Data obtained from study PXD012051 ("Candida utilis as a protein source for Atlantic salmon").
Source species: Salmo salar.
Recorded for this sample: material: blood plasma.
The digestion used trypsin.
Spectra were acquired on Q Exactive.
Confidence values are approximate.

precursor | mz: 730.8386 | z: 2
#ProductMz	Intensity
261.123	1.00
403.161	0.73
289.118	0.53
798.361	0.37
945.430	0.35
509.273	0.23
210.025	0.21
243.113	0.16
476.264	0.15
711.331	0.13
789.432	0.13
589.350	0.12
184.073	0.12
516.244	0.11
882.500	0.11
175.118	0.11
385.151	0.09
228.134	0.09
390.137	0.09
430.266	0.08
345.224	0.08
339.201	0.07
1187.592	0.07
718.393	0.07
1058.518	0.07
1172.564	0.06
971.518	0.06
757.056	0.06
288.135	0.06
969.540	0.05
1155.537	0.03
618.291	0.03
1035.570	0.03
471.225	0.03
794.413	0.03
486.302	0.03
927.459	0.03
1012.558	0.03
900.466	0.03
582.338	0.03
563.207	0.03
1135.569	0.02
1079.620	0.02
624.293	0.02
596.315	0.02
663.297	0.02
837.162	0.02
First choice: (+26)-DFNLFSSDGYAAK (80%)
Marked peaks: 509.273 y_5, 624.293 y_6, 711.331 y_7, 798.361 y_8, 945.430 y_9, 1058.518 y_10, 1172.564 y_11, 289.118 b_2, 403.161 b_3, 516.244 b_4, 1155.537 y_11-NH3, 385.151 b_3-H2O, 261.123 a_2, 228.134 NL internal